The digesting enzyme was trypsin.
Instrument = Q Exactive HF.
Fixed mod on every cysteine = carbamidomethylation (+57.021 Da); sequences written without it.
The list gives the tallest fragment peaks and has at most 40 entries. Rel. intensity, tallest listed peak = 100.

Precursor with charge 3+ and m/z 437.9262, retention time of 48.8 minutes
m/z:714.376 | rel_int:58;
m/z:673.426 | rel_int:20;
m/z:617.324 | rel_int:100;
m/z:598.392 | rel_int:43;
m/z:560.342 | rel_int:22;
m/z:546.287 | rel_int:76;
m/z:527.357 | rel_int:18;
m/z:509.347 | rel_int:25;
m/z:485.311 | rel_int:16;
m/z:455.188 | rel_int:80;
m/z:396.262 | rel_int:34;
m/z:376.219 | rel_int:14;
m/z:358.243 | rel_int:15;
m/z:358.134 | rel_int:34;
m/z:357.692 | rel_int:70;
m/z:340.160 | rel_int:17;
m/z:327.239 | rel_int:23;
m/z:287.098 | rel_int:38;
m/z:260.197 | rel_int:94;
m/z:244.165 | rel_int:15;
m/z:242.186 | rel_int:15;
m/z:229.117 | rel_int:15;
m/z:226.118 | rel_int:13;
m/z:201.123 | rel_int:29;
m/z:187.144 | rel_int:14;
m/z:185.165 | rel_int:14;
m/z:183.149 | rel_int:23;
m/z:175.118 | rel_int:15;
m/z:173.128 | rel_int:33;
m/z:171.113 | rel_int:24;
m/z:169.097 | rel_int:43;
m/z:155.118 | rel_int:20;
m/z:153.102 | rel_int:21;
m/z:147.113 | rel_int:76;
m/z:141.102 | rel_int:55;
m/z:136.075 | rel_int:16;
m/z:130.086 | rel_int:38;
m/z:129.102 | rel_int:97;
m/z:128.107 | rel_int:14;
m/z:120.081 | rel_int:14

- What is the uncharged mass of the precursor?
  1310.757 Da, from (m/z − 1.00728) × 3.

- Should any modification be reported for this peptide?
  The answer is no.

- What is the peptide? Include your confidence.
  KVVISAPAGNDLK (prob. 99%)

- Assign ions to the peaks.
  - y6, 617.32
- y1-H2O, 129.10
- y2, 260.20
- internal PAGND, 455.19
- y1, 147.11
- y5, 546.29
- y7(2+), 357.69
- y7, 714.38
- internal AP-CO, 141.10
- internal AP, 169.10
- b6, 598.39
- y1-NH3, 130.09
- internal GND, 287.10
- internal AGND, 358.13
- internal IS-CO, 173.13
- internal IS, 201.12
- b5-H2O, 509.35
- b3, 327.24
- b3-H2O(2+), 155.12
- b5, 527.36
- internal PAGN, 340.16
- y2-H2O, 242.19
- internal DL, 229.12
- internal PAG, 226.12

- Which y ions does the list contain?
  y1, y2, y5, y6 and y7.